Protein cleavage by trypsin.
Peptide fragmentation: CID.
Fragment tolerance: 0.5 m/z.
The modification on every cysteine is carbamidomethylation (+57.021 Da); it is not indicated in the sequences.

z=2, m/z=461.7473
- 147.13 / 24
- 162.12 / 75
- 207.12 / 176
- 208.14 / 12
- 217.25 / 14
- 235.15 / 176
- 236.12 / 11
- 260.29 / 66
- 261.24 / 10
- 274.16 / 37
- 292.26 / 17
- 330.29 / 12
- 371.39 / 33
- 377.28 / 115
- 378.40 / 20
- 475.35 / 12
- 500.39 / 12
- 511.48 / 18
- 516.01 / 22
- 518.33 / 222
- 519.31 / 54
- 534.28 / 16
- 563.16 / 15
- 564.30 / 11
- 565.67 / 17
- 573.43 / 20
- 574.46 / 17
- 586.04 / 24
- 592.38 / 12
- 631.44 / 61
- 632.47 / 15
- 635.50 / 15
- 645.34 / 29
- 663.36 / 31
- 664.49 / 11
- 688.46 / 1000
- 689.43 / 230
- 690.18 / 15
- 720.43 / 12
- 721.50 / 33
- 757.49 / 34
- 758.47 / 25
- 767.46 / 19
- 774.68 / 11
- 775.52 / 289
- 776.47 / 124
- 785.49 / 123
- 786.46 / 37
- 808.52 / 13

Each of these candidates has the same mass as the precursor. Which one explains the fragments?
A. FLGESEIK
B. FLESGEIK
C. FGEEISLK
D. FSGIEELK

D, namely FSGIEELK.

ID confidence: near certain
Peak assignments: [(688.46, "y6"), (775.52, "y7"), (689.43, "y6 13C"), (518.33, "y4"), (207.12, "a2"), (235.15, "b2"), (776.47, "b7"), (377.28, "a4"), (260.29, "y2"), (631.44, "y5"), (519.31, "y4 13C"), (274.16, "b3-H2O"), (757.49, "y7-H2O"), (371.39, "y3-H2O"), (663.36, "b6"), (645.34, "b6-H2O"), (147.13, "y1"), (632.47, "y5 13C"), (664.49, "b6 13C")]